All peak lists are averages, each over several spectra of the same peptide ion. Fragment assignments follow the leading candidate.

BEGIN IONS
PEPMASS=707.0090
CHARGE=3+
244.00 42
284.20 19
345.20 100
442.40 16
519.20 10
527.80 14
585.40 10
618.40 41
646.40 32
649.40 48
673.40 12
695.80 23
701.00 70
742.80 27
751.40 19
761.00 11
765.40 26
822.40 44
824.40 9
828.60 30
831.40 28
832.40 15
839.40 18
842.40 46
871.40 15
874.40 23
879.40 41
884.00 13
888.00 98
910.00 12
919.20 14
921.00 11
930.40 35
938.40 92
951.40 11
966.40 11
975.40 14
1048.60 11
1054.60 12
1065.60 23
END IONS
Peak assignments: y2+ +PK at 244.00, y3+ +T at 345.20, y5+ +C(+57.02)L at 618.40, y6+ +F at 765.40, y7+ +G at 822.40, y8+ +E at 951.40, y9+ +N at 1065.60, y11++ +PE at 646.40, y15++ at 839.40, y18++ +LAS at 975.40, b3+ +AVL at 284.20, b5+ +AS at 442.40, b9+ at 828.60, b11+ +PE at 1054.60, b11++ at 527.80, b13++ +NE at 649.40, b16++ +GFC(+57.02) at 831.40, b17++ +L at 888.00, b18++ +T at 938.40, b15++ or y13-H2O++ at 751.40, precursor-H2O+++ at 701.00
Rank 1: AVLASGTNNPENEGFC(+57.02)LTPK (very high, 99%)
Chemical formula: C90H143N25O32S
Monoisotopic mass: 2118.0052 Da
Intensity explained: 69%

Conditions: The sample derives from Danio rerio. The experiment used CID for fragmentation. Low-resolution MS/MS; allow 0.5 m/z on fragment masses.